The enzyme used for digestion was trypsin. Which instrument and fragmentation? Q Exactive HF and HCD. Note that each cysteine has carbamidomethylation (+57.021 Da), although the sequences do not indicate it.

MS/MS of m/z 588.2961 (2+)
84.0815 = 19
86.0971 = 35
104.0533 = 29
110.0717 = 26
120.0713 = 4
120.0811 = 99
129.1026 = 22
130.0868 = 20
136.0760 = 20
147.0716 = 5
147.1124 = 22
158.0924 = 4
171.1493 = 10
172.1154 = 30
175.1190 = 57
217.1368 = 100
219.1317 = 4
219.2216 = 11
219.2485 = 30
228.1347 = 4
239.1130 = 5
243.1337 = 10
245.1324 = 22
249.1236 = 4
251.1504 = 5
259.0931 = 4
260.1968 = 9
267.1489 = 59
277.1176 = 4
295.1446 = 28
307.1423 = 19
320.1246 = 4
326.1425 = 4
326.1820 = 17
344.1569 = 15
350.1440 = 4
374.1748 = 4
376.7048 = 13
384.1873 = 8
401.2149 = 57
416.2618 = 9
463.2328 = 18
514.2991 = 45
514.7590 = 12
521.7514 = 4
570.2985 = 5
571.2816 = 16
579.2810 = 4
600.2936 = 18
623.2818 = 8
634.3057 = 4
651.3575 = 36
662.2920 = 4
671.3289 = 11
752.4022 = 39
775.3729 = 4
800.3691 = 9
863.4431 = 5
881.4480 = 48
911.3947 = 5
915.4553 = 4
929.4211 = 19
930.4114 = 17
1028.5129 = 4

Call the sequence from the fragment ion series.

The uncharged mass of the precursor at m/z 588.2961 (2+) is 1174.578 Da.

The y ladder begins at 19.018 (water plus a proton) and is read from the C-terminus:
y1 175.1190: +156.1012 = R
y3 401.2149: +226.0959 = a gap consistent with E + P
y4 514.2991: +113.0842 = L/I
y5 651.3575: +137.0584 = H
y6 752.4022: +101.0447 = T
y7 881.4480: +129.0458 = E
y8 1028.5129: +147.0649 = F
Remaining mass between the last y ion and MH+: 147.07 = F

Start at 1.007 (a proton) and follow the b series from the N-terminus:
b2 295.1446: +294.1373 = possibly F + F
b? 662.2920: +367.1474 = a gap, left open
b? 775.3729: +113.0809 = L/I
Gap from the last b ion to MH+ - H2O: 382.20 = a gap, left open

So far the sequence reads FFETHL(226.0959 Da)R, with masses in place of the unread parts. Each L may be isoleucine.

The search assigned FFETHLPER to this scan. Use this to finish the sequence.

PE weighs 226.095, for the gap of 226.0959.
Peptide mass: 1174.577 Da (calculated).

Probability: 99%
Interpreted peaks:
ion	m/z
imm L/I	86.0971
imm H	110.0717
imm F	120.0811
y1-NH3	158.0924
y1	175.1190
int(TH)	239.1130
int(FE-CO)	249.1236
int(HL)	251.1504
a2	267.1489
int(FE)	277.1176
b2	295.1446
y5^2	326.1820
y6^2	376.7048
y3-NH3	384.1873
y3	401.2149
y4	514.2991
y8^2	514.7590
y5	651.3575
b5	662.2920
y6	752.4022
b6	775.3729
y7-H2O	863.4431
y7	881.4480
y8	1028.5129